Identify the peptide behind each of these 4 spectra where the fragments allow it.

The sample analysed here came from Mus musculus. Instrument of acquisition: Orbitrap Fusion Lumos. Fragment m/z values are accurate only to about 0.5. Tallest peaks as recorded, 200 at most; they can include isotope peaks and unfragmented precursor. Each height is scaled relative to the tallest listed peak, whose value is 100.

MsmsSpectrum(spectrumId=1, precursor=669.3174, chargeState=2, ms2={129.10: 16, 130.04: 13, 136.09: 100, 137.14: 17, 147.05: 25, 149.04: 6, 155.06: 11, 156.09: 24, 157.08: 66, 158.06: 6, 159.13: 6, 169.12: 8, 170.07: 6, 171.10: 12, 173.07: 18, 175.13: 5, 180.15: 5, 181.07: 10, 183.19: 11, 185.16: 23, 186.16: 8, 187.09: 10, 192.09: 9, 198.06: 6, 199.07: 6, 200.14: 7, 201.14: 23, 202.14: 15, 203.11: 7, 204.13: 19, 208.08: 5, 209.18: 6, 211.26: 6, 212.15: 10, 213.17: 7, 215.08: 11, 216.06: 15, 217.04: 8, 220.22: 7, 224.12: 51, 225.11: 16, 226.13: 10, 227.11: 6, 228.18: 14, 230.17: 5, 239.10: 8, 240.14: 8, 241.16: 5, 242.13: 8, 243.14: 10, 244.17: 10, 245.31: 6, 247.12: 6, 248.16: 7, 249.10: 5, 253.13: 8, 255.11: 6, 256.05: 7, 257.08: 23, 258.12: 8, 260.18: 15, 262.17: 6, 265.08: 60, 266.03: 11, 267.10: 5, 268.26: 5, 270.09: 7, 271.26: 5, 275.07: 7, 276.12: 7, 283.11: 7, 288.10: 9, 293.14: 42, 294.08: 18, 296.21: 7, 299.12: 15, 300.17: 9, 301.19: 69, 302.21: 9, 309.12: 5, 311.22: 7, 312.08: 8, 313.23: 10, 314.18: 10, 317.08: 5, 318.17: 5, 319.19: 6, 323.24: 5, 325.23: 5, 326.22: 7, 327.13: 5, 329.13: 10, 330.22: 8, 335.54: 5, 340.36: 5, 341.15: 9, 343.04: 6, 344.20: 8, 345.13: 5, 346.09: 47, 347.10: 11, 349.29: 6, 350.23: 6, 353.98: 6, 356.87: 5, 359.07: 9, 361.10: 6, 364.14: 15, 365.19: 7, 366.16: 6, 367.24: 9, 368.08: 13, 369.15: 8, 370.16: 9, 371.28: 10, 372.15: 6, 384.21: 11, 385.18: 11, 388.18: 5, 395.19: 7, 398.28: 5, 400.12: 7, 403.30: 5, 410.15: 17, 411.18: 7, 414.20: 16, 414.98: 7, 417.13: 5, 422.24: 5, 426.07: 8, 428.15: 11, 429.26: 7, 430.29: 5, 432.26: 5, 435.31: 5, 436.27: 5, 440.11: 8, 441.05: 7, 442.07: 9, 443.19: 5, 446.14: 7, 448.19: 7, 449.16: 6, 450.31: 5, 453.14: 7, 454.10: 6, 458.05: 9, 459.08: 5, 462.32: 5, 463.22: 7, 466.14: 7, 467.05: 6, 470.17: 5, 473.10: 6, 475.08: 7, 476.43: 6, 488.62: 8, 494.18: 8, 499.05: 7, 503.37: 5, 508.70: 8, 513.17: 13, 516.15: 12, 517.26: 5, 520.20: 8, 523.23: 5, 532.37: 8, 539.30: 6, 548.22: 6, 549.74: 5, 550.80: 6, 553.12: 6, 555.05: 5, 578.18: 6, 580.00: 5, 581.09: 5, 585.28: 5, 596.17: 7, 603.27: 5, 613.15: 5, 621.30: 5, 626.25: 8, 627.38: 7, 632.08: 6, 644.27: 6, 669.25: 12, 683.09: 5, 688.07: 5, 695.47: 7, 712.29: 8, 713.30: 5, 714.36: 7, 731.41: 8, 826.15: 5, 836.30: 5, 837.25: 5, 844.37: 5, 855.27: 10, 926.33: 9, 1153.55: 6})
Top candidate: TT(ph)EAGPRMIPGK
Estimated confidence: about even
Other candidates: T(ph)TEAGPRMIPGK - about even
Same sequence; the site is what is uncertain.
Labelled peaks for the leading candidate: 129.10 is y1-18, 147.05 is y1, 185.16 is b2-98, 187.09 is y2-17, 204.13 is y2, 255.11 is a2, 265.08 is b2-18, 301.19 is y3, 314.18 is b3-98, 384.21 is a3, 414.20 is y4, 442.07 is b5-98, 539.30 is b6-98, 855.27 is y8, 926.33 is y9

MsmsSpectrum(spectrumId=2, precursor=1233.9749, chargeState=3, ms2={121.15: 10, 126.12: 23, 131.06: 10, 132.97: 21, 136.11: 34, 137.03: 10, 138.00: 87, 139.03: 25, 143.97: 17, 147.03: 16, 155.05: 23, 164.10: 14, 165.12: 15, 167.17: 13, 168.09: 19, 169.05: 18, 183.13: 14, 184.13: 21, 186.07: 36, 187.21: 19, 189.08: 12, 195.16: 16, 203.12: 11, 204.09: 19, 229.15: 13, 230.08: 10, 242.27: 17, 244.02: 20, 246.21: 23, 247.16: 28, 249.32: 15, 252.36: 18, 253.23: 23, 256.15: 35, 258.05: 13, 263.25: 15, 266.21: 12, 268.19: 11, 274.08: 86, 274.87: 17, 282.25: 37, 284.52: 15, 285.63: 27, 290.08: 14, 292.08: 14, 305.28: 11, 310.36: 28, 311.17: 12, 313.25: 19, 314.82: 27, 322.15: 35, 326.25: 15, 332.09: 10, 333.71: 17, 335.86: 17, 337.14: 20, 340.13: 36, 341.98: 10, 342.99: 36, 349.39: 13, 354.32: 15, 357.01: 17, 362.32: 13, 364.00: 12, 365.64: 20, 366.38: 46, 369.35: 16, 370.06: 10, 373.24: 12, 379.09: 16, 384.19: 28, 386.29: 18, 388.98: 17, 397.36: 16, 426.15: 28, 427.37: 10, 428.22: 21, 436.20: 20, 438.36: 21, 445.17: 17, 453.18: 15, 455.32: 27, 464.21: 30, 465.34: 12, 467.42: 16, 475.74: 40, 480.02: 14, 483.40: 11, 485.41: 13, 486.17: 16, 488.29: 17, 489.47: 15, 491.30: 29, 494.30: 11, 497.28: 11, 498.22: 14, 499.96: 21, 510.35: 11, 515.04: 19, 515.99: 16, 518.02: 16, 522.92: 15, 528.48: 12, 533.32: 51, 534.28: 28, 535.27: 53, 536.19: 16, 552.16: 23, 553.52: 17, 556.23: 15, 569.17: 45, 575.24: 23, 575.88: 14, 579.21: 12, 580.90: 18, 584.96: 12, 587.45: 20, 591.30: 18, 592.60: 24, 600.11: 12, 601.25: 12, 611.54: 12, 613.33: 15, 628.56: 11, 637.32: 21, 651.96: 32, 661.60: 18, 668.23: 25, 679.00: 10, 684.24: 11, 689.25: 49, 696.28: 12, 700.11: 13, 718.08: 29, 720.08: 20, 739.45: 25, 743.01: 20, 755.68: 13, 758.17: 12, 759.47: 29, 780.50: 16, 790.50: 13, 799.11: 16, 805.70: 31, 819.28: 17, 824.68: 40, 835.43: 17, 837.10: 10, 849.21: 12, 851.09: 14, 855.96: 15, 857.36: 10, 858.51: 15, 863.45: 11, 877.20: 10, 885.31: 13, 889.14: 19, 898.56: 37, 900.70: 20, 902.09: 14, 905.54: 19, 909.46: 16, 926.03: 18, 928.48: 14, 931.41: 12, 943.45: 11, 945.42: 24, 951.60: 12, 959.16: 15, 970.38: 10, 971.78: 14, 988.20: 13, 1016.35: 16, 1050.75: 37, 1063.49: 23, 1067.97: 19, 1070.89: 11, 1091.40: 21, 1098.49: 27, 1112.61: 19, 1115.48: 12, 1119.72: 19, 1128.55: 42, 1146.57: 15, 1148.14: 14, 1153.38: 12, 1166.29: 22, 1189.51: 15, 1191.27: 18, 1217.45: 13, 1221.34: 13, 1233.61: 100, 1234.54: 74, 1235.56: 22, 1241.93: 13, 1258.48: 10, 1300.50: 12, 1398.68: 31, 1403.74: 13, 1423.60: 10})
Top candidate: no peptide assigned

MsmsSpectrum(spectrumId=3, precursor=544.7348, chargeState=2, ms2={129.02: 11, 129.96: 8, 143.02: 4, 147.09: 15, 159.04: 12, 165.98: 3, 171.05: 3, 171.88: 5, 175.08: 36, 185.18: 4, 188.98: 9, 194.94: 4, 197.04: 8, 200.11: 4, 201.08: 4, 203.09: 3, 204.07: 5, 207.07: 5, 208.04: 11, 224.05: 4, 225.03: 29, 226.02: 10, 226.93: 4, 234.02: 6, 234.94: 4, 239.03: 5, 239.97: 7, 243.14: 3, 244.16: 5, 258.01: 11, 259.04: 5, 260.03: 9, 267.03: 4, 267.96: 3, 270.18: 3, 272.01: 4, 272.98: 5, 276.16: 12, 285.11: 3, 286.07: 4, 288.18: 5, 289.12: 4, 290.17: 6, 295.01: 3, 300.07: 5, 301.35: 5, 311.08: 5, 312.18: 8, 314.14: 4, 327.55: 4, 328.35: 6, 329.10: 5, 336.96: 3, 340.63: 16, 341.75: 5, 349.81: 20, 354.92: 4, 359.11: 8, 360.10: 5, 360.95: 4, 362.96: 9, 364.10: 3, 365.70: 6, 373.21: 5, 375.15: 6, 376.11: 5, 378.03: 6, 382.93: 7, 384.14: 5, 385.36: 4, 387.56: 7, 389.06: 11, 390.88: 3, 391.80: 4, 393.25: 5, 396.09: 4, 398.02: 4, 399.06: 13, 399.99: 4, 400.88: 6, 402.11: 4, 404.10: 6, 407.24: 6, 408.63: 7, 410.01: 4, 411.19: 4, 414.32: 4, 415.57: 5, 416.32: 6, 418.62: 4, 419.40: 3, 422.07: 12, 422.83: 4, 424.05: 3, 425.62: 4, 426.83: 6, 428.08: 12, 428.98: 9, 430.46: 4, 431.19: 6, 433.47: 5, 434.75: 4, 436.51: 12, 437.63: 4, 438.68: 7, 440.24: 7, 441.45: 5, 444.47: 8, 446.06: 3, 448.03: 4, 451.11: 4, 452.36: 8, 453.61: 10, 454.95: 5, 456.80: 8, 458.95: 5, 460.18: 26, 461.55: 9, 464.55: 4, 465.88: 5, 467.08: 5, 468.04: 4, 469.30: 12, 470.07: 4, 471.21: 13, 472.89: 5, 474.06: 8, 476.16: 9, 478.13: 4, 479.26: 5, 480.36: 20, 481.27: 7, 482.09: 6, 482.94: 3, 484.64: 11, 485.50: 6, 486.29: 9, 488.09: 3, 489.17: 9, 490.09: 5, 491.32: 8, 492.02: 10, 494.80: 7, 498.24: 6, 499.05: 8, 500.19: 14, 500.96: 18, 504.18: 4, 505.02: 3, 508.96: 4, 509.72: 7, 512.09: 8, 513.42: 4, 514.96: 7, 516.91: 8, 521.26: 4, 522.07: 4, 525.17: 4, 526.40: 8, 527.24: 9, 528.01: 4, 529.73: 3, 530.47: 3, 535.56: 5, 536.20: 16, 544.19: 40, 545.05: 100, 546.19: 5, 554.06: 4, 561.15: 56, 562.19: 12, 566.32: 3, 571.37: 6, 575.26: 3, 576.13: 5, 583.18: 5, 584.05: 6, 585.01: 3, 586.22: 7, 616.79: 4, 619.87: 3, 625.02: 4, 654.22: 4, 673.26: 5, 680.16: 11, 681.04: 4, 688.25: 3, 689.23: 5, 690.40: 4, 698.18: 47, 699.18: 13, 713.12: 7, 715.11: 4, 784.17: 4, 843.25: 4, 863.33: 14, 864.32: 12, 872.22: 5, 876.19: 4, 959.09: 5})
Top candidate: no peptide assigned

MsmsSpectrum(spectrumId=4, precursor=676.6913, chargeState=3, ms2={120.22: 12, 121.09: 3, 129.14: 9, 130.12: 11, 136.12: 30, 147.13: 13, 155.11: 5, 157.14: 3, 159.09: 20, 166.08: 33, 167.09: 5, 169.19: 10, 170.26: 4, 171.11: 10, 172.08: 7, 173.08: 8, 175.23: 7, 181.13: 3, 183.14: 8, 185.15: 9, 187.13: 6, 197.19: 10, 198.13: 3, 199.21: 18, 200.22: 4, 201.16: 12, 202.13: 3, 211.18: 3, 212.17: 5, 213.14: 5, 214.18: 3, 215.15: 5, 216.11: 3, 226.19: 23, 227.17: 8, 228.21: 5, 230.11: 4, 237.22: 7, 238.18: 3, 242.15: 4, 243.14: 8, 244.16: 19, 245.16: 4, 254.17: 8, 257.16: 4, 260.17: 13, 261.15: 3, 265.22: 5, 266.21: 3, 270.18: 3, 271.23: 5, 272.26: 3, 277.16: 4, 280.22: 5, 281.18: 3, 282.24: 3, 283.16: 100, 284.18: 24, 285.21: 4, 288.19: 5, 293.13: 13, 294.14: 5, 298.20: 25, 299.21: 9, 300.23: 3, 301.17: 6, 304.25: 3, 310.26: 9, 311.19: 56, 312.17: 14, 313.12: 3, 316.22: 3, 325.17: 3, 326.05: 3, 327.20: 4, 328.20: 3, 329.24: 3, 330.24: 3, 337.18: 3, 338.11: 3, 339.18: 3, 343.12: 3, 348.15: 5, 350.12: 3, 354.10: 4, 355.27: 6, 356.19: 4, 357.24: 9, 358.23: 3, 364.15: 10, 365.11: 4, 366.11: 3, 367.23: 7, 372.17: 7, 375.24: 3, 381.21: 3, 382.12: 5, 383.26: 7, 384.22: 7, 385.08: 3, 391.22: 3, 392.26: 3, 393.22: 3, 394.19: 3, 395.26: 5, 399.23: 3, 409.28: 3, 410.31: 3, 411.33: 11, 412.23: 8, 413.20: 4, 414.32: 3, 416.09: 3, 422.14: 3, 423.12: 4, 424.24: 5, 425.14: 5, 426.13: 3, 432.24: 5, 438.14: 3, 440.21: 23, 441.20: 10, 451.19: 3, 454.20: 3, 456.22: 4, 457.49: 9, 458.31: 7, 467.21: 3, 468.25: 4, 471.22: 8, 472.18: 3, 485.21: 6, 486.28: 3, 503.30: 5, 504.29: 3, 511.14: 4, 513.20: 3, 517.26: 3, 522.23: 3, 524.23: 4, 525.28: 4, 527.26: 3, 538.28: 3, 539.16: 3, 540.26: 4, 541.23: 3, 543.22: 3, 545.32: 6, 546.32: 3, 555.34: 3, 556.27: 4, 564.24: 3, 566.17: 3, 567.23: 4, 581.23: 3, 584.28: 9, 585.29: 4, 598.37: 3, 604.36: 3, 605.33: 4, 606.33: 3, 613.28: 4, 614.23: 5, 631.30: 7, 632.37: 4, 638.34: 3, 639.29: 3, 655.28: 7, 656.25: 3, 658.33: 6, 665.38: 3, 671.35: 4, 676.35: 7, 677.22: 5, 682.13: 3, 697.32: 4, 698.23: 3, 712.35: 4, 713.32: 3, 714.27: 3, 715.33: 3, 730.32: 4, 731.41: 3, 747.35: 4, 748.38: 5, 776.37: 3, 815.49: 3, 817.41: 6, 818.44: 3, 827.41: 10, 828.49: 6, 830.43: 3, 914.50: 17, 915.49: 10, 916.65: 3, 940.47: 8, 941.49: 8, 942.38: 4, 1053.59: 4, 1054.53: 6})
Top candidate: no confident match